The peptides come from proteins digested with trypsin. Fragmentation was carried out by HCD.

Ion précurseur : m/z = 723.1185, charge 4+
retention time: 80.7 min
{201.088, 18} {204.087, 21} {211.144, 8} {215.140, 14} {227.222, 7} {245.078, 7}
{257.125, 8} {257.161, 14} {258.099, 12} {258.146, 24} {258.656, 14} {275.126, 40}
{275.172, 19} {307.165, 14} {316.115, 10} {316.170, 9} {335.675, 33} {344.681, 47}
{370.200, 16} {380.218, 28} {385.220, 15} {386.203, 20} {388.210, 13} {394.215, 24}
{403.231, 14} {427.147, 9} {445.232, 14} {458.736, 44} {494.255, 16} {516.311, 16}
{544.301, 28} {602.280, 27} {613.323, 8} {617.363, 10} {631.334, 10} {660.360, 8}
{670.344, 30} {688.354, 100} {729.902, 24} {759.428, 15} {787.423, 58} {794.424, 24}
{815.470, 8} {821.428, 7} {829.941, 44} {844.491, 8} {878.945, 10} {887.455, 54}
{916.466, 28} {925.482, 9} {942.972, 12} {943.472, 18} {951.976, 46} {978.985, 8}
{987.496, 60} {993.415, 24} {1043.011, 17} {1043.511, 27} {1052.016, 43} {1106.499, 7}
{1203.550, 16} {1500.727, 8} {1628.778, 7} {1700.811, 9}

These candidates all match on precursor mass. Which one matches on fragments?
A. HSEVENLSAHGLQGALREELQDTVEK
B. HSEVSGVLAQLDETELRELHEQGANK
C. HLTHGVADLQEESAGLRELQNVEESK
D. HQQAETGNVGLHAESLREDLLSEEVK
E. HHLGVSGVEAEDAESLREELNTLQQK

HHLGVSGVEAEDAESLREELNTLQQK, choice E. b and y ions matched in the spectrum: 0 for A, 0 for B, 0 for C, 0 for D and 25 for E.

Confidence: very strong, 99%
What each peak is: 201.088 is int(EA), 215.140 is int(TL), 245.078 is int(ED), 257.125 is int(QQ), 257.161 is y2-H2O, 258.146 is y2-NH3, 275.126 is b2, 275.172 is y2, 307.165 is b6-H2O^2+, 316.115 is int(AED), 316.170 is b6^2+, 335.675 is b7-H2O^2+, 344.681 is b7^2+, 370.200 is b3-H2O, 385.220 is y3-H2O, 386.203 is y3-NH3, 388.210 is b3, 394.215 is b8^2+, 403.231 is y3, 445.232 is b4, 458.736 is b9^2+, 494.255 is b10^2+, 516.311 is y4, 544.301 is b5, 613.323 is b6-H2O, 617.363 is y5, 631.334 is b6, 660.360 is a7, 670.344 is b7-H2O, 688.354 is b7, 729.902 is y12^2+, 759.428 is a8, 787.423 is b8, 794.424 is y13^2+, 821.428 is y14-NH3^2+, 829.941 is y14^2+, 844.491 is y7, 878.945 is y15-NH3^2+, 887.455 is y15^2+, 916.466 is b9, 942.972 is y16-H2O^2+, 943.472 is y16-NH3^2+, 951.976 is y16^2+, 978.985 is y17-NH3^2+, 987.496 is b10, 1043.011 is y18-H2O^2+, 1043.511 is y18-NH3^2+, 1052.016 is y18^2+